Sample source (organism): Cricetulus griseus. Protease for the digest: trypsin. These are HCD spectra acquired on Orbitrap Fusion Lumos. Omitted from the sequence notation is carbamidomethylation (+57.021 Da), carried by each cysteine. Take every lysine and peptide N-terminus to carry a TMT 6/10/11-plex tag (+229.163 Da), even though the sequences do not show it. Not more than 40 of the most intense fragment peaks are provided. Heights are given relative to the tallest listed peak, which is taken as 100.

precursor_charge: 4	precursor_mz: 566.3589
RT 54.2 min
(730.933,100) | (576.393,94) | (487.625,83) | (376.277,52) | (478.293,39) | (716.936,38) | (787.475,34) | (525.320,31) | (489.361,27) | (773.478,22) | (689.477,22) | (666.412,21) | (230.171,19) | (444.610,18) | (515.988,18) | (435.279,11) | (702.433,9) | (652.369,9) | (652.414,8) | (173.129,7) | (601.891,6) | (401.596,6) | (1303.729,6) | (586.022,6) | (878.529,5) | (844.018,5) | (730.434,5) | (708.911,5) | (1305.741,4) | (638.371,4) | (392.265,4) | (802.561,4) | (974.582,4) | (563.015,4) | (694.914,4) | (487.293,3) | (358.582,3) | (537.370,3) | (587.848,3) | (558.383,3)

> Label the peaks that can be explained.
mz,ion
376.277,y1
489.361,y2
576.393,y3
689.477,y4
802.561,y5
537.370,b3^2
358.582,b3^3
601.891,b4^2
401.596,b4^3
666.412,b5^2
444.610,b5^3
730.933,b6^2
487.625,b6^3
787.475,b7^2
525.320,b7^3
844.018,b8^2
563.015,b8^3
558.383,y3-18
878.529,b9-18^2
230.171,tag ion

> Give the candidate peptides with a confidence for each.
KKEEEELISLK
Certainty: 99%

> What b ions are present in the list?
b3, b4, b5, b6, b7 and b8.

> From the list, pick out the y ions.
y1, y2, y3, y4 and y5.

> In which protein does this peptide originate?
Troponin T, cardiac muscle (A0A8C2MJK6), residues 132 to 142; number of other genes with the same peptide: 6.